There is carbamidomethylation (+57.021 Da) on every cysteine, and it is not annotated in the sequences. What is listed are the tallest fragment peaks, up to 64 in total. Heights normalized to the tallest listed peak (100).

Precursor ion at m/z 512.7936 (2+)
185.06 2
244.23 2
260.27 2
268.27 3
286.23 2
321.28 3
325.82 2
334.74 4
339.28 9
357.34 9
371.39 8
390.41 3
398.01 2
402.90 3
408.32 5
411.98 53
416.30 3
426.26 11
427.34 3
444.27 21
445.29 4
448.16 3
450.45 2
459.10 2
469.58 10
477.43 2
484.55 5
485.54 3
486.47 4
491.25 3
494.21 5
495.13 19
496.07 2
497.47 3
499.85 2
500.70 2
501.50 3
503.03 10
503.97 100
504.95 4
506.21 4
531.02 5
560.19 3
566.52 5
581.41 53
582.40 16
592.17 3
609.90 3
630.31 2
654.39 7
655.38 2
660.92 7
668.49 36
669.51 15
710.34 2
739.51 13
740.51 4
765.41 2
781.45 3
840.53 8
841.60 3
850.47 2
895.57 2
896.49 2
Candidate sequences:
- SPTASPLPVR (prob. 99%)
Modified residues: none
Molecular formula: C45H77N13O14
Calculated mass: 1023.5713 Da
Precursor error: +1.3 ppm
Explained intensity: 74%
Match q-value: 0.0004
Order taken from the database: P6-L7, P8-V9
Peak annotations:
185.06,b2
268.27,b3-H2O
286.23,b3
339.28,b4-H2O
357.34,b4
371.39,y3
411.98,y8-H2O^2+
416.30,a5
426.26,b5-H2O
427.34,b5-H2O isotope
444.27,b5
445.29,b5 isotope
469.58,y9^2+
503.97,p-H2O^2+
581.41,y5
582.40,y5 isotope
654.39,b7
655.38,b7 isotope
668.49,y6
669.51,y6 isotope
739.51,y7
740.51,y7 isotope
840.53,y8
841.60,y8 isotope
850.47,b9

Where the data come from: The sample analysed here came from Magallana gigas. Protein digestion was performed with trypsin. MS2 resolution: low (0.5 m/z tolerance).